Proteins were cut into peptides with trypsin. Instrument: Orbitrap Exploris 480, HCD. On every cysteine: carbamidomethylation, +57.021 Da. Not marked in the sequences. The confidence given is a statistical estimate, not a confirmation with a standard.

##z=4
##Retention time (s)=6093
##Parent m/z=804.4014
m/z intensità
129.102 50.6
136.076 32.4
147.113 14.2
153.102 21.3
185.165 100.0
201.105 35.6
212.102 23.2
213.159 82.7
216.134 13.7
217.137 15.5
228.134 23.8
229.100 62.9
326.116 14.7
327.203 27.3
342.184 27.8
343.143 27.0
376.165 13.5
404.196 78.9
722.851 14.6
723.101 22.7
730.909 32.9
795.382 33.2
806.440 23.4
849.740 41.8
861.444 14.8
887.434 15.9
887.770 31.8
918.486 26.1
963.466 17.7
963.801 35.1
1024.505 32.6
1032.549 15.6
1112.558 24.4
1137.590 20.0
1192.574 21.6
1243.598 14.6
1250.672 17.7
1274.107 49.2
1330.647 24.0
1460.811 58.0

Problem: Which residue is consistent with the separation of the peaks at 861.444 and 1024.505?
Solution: Spacing 163.061 -> tyrosine (Y), residue mass 163.063.

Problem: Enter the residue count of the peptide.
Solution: 26 residues long.

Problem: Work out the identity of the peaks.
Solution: y1-H2O (129.102), immonium Y (136.076), y1 (147.113), a2 (185.165), internal PM-CO (201.105), internal NP (212.102), b2 (213.159), internal SK (216.134), internal LN (228.134), internal PM (229.100), b3 (327.203), internal PMI (342.184), internal NPM (343.143), internal CSK (376.165), y3 (404.196), y23^4 (722.851), y23^4 M+1 (723.101), y12^2 (730.909), y19^3 (795.382), y20^3 (849.740), y7 (861.444), y21^3 (887.434), y21^3 M+1 (887.770), y15^2 (918.486), y23^3 (963.466), y23^3 M+1 (963.801), y8 (1024.505), y17^2 (1032.549), y18^2 (1112.558), y9 (1137.590), y19^2 (1192.574), y10 (1250.672), y20^2 (1274.107), y21^2 (1330.647), y12 (1460.811)

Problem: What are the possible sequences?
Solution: VLNPMIYCCDICSKPILIYGRMIPCK - 99%